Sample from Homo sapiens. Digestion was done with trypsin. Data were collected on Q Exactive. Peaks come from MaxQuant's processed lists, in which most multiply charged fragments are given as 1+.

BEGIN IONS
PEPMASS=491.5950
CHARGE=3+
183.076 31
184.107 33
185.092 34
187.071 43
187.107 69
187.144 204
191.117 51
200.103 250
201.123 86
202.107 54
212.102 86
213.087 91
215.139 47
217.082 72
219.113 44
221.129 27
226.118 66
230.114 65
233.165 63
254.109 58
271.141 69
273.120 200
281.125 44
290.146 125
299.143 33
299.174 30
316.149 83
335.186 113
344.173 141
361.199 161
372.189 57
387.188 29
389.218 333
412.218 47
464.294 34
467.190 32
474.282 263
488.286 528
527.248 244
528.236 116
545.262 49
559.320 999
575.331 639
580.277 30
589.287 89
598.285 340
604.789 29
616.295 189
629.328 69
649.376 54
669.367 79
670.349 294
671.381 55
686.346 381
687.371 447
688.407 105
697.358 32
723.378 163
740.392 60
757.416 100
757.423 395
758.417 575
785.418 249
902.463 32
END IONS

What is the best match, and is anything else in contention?
1. QTSLDAVAQAVVDR [confident, 99%]

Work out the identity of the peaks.
internal DA = 187.07, internal AQ = 200.10, internal SL = 201.12, b(2)-H2O = 212.10, b(2)-NH3 = 213.09, b(2) = 230.11, internal AQA = 271.14, y(2)-NH3 = 273.12, y(2) = 290.15, internal VAQ = 299.17, internal SLD = 316.15, y(6)-H2O++ = 335.19, y(3)-NH3 = 372.19, internal SLDA = 387.19, y(3) = 389.22, b(4)-H2O = 412.22, y(4) = 488.29, b(5)-H2O = 527.25, b(5)-NH3 = 528.24, b(5) = 545.26, y(5) = 559.32, b(6)-H2O = 598.29, b(6) = 616.30, y(6)-H2O = 669.37, y(6)-NH3 = 670.35, y(6) = 687.37, b(7)-H2O = 697.36, y(7) = 758.42

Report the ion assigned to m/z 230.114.
For m/z 230.114, the assignment is b(2): the first 2 residues (QT), charge 1+.

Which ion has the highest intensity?
The ion at m/z 559.320 is y(5), corresponding to the last 5 residues (AVVDR), charge 1+.

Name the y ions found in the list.
y2, y3, y4, y5, y6 and y7.